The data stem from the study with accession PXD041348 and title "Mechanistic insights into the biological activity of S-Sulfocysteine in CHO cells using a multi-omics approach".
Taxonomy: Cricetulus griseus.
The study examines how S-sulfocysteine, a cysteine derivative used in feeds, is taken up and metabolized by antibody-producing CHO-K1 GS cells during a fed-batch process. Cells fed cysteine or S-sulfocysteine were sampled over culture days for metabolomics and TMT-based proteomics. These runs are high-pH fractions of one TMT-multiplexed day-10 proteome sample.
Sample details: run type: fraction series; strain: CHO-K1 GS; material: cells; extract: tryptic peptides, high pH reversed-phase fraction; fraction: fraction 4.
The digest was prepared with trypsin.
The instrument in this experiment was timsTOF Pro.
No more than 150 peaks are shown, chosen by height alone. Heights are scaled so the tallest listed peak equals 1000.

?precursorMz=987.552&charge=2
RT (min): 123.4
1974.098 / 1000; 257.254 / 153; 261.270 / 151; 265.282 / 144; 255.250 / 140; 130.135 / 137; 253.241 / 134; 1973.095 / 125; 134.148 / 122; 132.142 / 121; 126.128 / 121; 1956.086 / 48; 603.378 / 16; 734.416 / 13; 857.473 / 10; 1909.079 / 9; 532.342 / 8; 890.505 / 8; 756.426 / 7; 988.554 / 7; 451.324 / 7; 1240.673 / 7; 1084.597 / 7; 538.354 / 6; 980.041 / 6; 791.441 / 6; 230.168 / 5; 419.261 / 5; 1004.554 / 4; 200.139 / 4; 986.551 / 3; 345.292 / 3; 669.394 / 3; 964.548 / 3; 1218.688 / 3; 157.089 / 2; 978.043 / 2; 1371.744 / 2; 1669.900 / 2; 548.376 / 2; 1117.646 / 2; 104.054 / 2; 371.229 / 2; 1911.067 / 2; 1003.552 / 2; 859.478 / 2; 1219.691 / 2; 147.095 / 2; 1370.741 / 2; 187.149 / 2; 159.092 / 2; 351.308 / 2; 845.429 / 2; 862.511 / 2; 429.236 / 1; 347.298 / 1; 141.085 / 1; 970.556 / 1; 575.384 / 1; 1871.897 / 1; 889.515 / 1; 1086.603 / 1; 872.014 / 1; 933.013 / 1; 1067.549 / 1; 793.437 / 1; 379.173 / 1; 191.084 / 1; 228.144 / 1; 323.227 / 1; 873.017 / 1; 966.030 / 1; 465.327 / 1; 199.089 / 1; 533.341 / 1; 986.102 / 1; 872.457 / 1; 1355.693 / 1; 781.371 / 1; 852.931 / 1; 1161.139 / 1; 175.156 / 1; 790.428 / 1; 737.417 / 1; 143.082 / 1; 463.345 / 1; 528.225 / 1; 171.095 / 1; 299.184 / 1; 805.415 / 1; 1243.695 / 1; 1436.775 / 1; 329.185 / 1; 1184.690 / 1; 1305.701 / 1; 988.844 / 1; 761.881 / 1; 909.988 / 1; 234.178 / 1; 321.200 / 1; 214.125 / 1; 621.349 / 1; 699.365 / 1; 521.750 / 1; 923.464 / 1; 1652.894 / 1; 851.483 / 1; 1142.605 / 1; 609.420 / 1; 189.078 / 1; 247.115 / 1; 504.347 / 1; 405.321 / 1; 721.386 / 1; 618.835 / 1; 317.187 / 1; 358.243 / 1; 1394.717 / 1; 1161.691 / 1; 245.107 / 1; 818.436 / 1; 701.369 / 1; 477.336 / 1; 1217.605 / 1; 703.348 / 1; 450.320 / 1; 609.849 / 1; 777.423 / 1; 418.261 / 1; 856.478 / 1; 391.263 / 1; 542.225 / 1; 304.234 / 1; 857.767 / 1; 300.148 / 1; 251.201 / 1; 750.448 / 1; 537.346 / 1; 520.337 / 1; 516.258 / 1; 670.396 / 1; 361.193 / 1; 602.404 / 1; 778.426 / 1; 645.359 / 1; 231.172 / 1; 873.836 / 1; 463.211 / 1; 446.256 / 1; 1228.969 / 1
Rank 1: (+304.21)-NLAMGVNLTSMSK(+304.21)
Estimated confidence: tentative, 60%
Precursor neutral mass: 1973.089 Da
Peak labels:
- 104.054: M immonium
- 126.128: reporter ion
- 130.135: reporter ion
- 132.142: reporter ion
- 134.148: reporter ion
- 391.263: a1
- 419.261: b1
- 451.324: y1
- 504.347: a2
- 520.337: y2-H2O
- 532.342: b2
- 533.341: b2 iso1
- 538.354: y2
- 575.384: a3
- 603.378: b3
- 669.394: y3
- 670.396: y3 iso1
- 734.416: b4
- 756.426: y4
- 791.441: b5
- 857.473: y5
- 862.511: a6
- 890.505: b6
- 970.556: y6
- 1004.554: b7
- 1084.597: y7
- 1117.646: b8
- 1218.688: b9
- 1219.691: b9 iso1
- 1240.673: y9
- 1305.701: b10
- 1371.744: y10
- 1436.775: b11
- 1974.098: prec